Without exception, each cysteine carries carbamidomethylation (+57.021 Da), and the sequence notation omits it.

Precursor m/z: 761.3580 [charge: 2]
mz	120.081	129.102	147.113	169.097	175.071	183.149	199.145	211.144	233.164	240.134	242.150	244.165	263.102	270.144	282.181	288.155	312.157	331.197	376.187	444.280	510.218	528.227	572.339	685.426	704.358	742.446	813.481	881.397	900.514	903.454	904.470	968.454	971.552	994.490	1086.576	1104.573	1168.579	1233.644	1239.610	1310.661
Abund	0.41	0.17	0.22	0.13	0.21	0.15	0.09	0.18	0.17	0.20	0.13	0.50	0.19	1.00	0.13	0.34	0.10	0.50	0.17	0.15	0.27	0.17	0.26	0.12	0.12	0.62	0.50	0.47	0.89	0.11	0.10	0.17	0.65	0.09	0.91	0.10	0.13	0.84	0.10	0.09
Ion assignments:
120.081  imm(F)
129.102  y1-H2O
147.113  y1
312.157  b3
510.218  b5-H2O
528.227  b5
881.397  y9
994.490  y10
Best candidate: (pyro)-QSLDTIGGSDAAFEK
Assignment confidence: high
PTMs: cyclisation to pyroglutamate on the N-terminus
Calculated mass: 1520.6995 Da
Mass error: +1.3 ppm
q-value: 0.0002
Observed mass: 1520.701 Da

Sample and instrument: Digestion: trypsin. MS/MS fragmentation: HCD.